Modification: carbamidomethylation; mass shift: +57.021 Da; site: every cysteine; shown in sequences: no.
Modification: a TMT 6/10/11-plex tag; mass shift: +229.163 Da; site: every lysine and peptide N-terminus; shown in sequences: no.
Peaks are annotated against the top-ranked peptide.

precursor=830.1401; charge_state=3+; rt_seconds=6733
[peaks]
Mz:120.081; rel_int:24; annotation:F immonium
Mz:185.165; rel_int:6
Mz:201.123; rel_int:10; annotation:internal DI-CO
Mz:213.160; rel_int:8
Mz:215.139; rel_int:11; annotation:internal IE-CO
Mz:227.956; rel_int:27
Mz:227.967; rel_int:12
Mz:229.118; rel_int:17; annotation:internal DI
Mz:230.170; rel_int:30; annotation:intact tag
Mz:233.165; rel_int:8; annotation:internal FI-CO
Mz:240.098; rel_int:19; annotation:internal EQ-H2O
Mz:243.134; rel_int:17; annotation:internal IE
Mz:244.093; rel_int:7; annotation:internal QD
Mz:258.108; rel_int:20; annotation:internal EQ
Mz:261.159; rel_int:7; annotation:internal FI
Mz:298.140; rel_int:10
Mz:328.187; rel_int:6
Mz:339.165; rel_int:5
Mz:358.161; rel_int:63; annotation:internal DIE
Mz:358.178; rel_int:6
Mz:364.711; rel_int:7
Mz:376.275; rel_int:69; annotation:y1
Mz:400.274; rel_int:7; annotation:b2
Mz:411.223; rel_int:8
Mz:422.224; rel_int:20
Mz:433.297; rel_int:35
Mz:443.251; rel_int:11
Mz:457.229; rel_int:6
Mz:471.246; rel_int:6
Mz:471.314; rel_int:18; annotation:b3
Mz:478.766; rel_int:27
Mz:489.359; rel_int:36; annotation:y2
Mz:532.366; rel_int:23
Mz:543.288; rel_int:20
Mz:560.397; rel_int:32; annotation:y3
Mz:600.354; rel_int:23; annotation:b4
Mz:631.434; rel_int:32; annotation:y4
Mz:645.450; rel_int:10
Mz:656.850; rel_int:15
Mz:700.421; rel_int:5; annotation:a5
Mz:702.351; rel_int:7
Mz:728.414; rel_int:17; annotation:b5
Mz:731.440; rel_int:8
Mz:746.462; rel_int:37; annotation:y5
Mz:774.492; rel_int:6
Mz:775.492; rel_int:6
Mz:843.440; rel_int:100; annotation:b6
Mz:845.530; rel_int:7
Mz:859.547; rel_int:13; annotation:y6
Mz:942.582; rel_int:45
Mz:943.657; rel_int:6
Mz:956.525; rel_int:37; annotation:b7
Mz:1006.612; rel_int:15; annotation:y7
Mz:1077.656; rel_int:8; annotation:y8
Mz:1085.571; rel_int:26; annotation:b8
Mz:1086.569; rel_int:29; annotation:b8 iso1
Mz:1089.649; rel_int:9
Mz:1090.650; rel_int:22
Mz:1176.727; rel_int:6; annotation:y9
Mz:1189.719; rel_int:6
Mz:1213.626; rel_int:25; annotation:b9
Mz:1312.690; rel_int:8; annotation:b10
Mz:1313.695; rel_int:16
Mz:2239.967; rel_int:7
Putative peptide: GLAEQDIEQVVAFIDAALK, confident
Formula: C107[13C]8H188N24[15N]2O34
Monoisotopic mass: 2487.3990 Da
Precursor mass error: -0.2 ppm
Bonds covered: 17 of 18
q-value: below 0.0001
Precursor neutral mass: 2487.398 Da
Residues the ladder does not order: G1-L2

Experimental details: The sample originates from Drosophila melanogaster. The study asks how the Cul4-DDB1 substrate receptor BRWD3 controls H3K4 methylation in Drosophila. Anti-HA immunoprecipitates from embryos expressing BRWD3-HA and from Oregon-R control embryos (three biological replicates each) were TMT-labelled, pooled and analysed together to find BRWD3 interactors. Experimental condition: material: embryos; time: 18-24 h after egg laying; extract: anti-HA immunoprecipitation; mixed conditions: BRWD3-HA IP and Oregon-R control IP, 3 replicates each. Proteins were proteolysed with trypsin. Which instrument and fragmentation? Orbitrap Fusion and HCD.